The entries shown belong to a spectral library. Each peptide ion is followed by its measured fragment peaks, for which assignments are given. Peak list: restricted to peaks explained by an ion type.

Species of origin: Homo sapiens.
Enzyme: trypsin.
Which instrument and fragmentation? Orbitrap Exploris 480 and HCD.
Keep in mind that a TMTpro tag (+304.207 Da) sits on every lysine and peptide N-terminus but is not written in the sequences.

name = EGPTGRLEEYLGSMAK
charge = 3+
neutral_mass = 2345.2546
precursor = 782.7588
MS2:
1) 112.087 12 (R-NH3 immonium)
2) 136.076 75 (Y immonium)
3) 305.215 82 (tag ion)
4) 406.263 10 (a1)
5) 434.257 22 (b1)
6) 451.320 100 (y1)
7) 491.279 14 (b2)
8) 499.785 8 (b7-NH3 2+)
9) 522.357 30 (y2)
10) 637.337 14 (b9 2+)
11) 653.396 13 (y3)
12) 689.378 8 (b4)
13) 797.453 12 (y5)
14) 847.438 10 (b13 2+)
15) 885.479 10 (b6-NH3)
P(correct): 99%

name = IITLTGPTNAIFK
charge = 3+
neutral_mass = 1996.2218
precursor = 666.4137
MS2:
1) 120.081 11 (F immonium)
2) 155.082 11 (GP internal)
3) 158.093 4 (NA-CO internal)
4) 171.113 13 (PT-CO internal)
5) 181.097 11 (PT-H2O internal)
6) 186.087 8 (NA internal)
7) 198.087 2 (TN-H2O internal)
8) 199.108 8 (PT internal)
9) 216.098 2 (TN internal)
10) 238.119 15 (TGP-H2O internal)
11) 256.129 8 (TGP internal)
12) 269.125 2 (TNA-H2O internal)
13) 287.135 3 (TNA internal)
14) 295.140 8 (PTN-H2O internal)
15) 299.171 2 (NAI internal)
16) 305.215 15 (tag ion)
17) 313.151 13 (PTN internal)
18) 357.178 2 (TGPT internal)
19) 370.172 6 (GPTN internal)
20) 384.188 11 (PTNA internal)
21) 390.304 15 (a1)
22) 418.299 48 (b1)
23) 451.320 45 (y1)
24) 503.387 3 (a2)
25) 531.382 45 (b2)
26) 598.388 100 (y2)
27) 604.435 2 (a3)
28) 614.420 21 (b3-H2O)
29) 632.430 56 (b3)
30) 711.472 28 (y3)
31) 717.519 8 (a4)
32) 727.504 14 (b4-H2O)
33) 745.514 37 (b4)
34) 782.509 9 (y4)
35) 818.567 3 (a5)
36) 828.551 12 (b5-H2O)
37) 846.562 34 (b5)
38) 885.572 15 (b6-H2O)
39) 896.553 4 (y5)
40) 903.583 28 (b6)
41) 1083.673 4 (b8-H2O)
42) 1101.682 3 (b8)
P(correct): 99%